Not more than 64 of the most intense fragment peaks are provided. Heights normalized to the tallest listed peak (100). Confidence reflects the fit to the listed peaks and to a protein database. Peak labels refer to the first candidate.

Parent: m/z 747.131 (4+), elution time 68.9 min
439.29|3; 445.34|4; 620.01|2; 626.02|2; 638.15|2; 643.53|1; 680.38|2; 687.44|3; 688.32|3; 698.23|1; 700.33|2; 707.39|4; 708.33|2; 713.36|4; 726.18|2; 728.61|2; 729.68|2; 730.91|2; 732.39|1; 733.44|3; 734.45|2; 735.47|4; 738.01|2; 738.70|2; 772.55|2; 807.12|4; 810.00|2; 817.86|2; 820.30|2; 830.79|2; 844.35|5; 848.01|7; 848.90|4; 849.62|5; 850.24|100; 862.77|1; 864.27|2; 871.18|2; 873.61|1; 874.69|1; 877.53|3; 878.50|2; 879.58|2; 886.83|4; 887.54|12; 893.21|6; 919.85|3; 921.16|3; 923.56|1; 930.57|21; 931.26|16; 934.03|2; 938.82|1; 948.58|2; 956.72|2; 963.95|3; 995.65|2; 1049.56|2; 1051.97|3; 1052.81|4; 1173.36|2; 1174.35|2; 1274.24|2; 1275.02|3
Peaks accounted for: y4 (445.34); y13(2+) (687.44); y6 (707.39); y6 13C (708.33); b14(2+) (807.12); b8 (849.62); y23(3+) (850.24); y8 (877.53); y8 13C (878.50); y9-H2O or y25(3+) (930.57); y18(2+) (995.65); y10 (1049.56); y23(2+) (1274.24)
Match: PVIEPPSEFDEKDEPKVTAGIFDIGQK [0.99]
Molecular formula: C135H209N31O45 | Matched intensity: 51% | Bond coverage: 8 of 26 | Precursor neutral mass: 2984.495 Da | Stretches of unproven order: P1-E4, P5-E8, D10-E14, P15-V17, T18-A19, G20-I21, F22-D23, I24-K27

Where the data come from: Taxon: Magallana gigas. Experimental condition: material: gill mitochondria. Cleaved with trypsin. The technique used to fragment the peptides was CID. The fragment scans are low resolution (about ±0.5 m/z).